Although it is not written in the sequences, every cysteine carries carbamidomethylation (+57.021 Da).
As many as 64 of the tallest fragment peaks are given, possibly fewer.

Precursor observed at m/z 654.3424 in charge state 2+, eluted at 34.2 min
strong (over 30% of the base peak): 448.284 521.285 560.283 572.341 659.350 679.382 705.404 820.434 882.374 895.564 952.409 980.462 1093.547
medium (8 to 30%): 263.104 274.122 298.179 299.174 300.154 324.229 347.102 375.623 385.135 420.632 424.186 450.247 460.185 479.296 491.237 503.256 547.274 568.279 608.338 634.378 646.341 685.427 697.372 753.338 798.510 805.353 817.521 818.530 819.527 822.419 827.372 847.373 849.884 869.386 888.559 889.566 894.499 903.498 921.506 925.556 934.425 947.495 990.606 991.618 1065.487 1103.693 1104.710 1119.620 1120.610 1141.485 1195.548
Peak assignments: y4 (450.247), y5 +A (521.285), y6 +L (634.378), y7 +A (705.404), y8 +D (820.434), y9 +C (980.462), y10 +L (1093.547), y10^2+ (547.274), int. DAL (300.154), int. CDA (347.102), int. LCDA (460.185)
Best match: TLLCDALAGFAR 99%
Mods: only the fixed ones
Elemental formula: C57H94N16O17S
Calculated mass: 1306.6704 Da
Intensity explained: 28%
Cleavages seen: 7 of 11
Protein match: HEAT repeat domain-containing protein (MXAN_3354, Q1D722)
Protein positions: 365-376
Protein's organism: Myxococcus xanthus
Precursor neutral mass: 1306.670 Da
Likely co-fragmented peptide: NAHSATTWSGQYVGGAEAR, 3+, precursor 654.97. Ions: y5 (503.256), y6 (560.283), y7 (659.350), b8 (869.386)

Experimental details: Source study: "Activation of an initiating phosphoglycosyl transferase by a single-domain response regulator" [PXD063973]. Origin (species): Myxococcus xanthus DK 1622. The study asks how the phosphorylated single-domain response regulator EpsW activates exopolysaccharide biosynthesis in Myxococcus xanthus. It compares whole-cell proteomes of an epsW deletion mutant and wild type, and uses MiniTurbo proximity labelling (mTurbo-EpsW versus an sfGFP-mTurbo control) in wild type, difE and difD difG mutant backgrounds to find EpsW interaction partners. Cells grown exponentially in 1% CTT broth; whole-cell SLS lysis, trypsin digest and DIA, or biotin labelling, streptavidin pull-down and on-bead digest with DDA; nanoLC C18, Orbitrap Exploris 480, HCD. Sample conditions: strain: DK1622 background; material: cells. Proteolytic enzyme: trypsin. Instrument and fragmentation method: Orbitrap Exploris 480, HCD.